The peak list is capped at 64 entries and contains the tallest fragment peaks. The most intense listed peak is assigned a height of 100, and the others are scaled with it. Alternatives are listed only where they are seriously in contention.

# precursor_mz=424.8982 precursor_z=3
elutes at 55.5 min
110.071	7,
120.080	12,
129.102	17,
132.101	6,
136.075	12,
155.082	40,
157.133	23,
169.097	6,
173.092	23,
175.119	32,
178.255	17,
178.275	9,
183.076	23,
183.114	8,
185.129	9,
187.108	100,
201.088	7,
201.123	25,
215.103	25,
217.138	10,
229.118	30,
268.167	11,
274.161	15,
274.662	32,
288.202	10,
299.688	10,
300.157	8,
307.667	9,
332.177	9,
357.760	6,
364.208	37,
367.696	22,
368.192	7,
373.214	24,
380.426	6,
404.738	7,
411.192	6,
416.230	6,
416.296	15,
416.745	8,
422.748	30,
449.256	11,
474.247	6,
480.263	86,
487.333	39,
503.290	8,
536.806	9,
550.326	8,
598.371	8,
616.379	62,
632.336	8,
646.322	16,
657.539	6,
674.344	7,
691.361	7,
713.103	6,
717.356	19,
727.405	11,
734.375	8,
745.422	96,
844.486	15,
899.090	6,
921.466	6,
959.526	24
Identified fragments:
y1: 132.10
y2: 288.20
y3: 416.30
y4: 487.33
y5: 616.38
y6: 745.42
y6 2+: 373.21
y7: 844.49
y7 2+: 422.75
y8: 959.53
y8 2+: 480.26
y9 2+: 536.81
b2: 201.09
y5-H2O: 598.37
y5-H2O 2+: 299.69
y6-H2O: 727.41
y6-H2O 2+: 364.21
b2-H2O: 183.08
b4-H2O: 411.19
a2: 173.09
internal AI-CO: 157.13
internal AI: 185.13
internal DV-CO: 187.11
internal ID-CO: 201.12
internal DV: 215.10
internal ID: 229.12
internal AID: 300.16
Proposed sequence: EAIDVEEAKRL
Posterior probability: 99%
Modified residues: none | Intensity explained: 64% | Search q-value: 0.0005 | From protein: DNA replication licensing factor MCM4 (MCM4, P33991) | Order not fixed by the main ion series: E1-A2

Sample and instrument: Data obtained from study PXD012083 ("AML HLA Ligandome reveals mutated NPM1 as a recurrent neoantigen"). The sample was sourced from Homo sapiens. Conditions of this sample: clinical group: acute myeloid leukemia; extract: HLA-bound peptides (immunoprecipitation). These peptides were analyzed without prior protease digestion. Fragmentation | HCD.